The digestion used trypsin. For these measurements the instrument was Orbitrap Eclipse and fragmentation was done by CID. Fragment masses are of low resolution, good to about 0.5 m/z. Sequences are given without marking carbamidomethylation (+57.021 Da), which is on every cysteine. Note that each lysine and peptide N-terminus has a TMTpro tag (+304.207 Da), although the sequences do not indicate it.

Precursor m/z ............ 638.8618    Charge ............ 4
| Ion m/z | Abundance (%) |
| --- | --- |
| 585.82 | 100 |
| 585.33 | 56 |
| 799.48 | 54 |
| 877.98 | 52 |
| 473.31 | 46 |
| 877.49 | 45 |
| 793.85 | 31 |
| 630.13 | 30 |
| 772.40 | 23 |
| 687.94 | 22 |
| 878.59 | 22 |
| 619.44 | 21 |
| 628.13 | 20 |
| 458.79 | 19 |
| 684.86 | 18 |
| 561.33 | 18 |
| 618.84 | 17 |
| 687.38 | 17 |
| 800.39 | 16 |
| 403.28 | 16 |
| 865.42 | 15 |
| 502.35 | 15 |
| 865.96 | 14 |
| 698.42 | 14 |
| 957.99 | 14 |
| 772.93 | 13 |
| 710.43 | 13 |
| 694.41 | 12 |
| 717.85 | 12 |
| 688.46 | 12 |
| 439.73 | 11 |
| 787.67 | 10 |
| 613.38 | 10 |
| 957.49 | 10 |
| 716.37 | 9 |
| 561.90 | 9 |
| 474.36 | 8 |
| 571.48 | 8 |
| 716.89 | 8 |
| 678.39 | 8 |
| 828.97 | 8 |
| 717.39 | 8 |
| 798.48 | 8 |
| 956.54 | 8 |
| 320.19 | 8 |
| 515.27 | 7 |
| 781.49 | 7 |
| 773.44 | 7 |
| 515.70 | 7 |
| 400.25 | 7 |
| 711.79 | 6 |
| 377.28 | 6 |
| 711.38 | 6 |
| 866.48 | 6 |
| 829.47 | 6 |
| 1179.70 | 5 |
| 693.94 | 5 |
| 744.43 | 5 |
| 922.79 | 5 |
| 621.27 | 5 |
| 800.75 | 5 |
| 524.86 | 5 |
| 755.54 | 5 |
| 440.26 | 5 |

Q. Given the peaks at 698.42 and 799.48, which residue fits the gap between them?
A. Observed difference: 101.06. Matching residue: threonine (T). Residue mass: 101.05.

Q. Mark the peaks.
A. y3 +LDR = 403.28, y4 +V = 502.35, y5 2+ +H = 320.19, y6 +A = 710.43, y11 2+ = 561.33, y12 2+ +D = 618.84, y13 2+ +H = 687.38, y13 3+ = 458.79, y15 2+ +GL = 772.40, y16 2+ +L = 828.97, y17 2+ +P = 877.98, y17 3+ = 585.82, y19 2+ +GT = 956.54, y21 3+ +PA = 694.41, b2 +PA = 473.31, b5 +PAG = 698.42, b6 +T = 799.48, b10 = 1179.70, b12 2+ +HD = 716.37, b16 2+ = 865.42, b18 2+ +IA = 957.99, b22 3+ = 793.85, y5-H2O = 621.27, b6-H2O = 781.49, y13-H2O 2+ or b19-H2O 3+ = 678.39, y22 3+ or b20 3+ = 717.85, b2 13C = 474.36, y6 13C = 711.38, b6 13C = 800.39

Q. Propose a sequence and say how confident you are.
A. PAPAGTPLGLHDGLAGIAHVLDR
Match confidence: secure
Other candidates: none